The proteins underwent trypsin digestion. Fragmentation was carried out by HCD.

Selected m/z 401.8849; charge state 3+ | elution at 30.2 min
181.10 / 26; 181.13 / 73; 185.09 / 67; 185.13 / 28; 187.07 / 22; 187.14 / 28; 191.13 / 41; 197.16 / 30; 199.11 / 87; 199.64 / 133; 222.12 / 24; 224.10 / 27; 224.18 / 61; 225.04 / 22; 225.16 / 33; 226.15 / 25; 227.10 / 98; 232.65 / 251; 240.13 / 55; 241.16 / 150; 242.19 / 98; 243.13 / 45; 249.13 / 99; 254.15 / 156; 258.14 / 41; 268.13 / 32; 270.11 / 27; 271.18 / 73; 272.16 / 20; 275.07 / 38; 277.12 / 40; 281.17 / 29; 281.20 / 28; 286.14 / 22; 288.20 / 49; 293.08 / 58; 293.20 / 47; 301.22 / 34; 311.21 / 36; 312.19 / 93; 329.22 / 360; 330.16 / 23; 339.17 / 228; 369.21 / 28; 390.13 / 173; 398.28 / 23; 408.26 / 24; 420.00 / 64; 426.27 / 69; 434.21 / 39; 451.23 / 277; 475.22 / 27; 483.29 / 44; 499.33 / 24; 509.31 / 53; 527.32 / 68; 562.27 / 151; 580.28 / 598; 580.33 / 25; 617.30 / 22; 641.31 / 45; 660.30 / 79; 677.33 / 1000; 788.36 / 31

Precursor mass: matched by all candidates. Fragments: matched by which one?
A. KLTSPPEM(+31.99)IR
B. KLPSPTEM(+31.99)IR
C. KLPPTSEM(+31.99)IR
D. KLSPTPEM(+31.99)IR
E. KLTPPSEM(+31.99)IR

D - KLSPTPEM(+31.99)IR. For the b and y ions, the match counts are 7 for A, 5 for B, 4 for C, 9 for D and 4 for E.

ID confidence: 90%
Assigned peaks: 288.20 [y2]; 451.23 [y3]; 580.28 [y4]; 677.33 [y5]; 339.17 [y5²⁺]; 242.19 [b2]; 329.22 [b3]; 426.27 [b4]; 527.32 [b5]; 271.18 [y2-NH3]; 434.21 [y3-NH3]; 562.27 [y4-H2O]; 660.30 [y5-NH3]; 330.16 [y5-H2O²⁺]; 224.18 [b2-H2O]; 225.16 [b2-NH3]; 311.21 [b3-H2O]; 312.19 [b3-NH3]; 408.26 [b4-H2O]; 509.31 [b5-H2O]; 301.22 [a3]; 398.28 [a4]; 499.33 [a5]; 181.10 [int(PT-H2O)]; 185.09 [int(SP)]; 199.11 [int(PT)]; 227.10 [int(PE)]; 249.13 [int(M(+31.99)I-CO)]; 268.13 [int(SPT-H2O)]; 275.07 [int(EM(+31.99)-H2O)]; 277.12 [int(M(+31.99)I)]; 286.14 [int(SPT)]; 293.08 [int(EM(+31.99))]; 390.13 [int(PEM(+31.99))]